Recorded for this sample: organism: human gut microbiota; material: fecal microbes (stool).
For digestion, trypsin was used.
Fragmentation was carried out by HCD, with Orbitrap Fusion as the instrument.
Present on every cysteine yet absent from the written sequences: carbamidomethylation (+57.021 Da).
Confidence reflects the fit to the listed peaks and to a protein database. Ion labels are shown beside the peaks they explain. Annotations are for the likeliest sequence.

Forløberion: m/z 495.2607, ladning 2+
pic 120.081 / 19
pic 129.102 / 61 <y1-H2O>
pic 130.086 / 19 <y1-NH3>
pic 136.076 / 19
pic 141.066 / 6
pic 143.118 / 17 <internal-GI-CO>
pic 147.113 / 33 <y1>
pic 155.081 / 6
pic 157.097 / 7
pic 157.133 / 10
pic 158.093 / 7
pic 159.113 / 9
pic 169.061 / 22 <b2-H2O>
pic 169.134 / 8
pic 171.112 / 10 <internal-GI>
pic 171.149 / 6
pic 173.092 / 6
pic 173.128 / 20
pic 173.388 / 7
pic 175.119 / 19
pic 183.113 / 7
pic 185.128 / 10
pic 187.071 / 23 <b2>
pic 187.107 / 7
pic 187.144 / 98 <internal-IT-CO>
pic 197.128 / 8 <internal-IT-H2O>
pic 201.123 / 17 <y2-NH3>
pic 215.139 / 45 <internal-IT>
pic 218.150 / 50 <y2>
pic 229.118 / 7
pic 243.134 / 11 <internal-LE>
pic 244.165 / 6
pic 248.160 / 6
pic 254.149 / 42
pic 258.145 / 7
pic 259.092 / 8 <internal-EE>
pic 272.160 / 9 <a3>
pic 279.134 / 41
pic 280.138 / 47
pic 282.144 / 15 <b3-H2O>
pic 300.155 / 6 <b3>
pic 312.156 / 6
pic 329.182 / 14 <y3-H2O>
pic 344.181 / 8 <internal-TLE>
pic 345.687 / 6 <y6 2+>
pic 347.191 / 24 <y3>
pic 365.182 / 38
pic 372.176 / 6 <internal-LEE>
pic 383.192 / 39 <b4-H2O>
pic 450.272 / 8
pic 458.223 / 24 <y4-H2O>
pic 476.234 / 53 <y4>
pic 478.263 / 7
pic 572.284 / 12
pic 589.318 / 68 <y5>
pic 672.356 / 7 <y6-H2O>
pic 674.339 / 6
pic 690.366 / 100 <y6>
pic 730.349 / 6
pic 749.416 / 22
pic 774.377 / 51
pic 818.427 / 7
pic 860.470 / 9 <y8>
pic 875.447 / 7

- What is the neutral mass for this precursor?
  988.507 Da, found by subtracting 1.00728 from the m/z and multiplying the difference by 2.

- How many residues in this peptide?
  A total of 9 residues.

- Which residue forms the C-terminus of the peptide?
  Lysine, written K.

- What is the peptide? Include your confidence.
  #1 EGITLEEAK	0.99

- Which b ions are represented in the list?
  b2 and b3.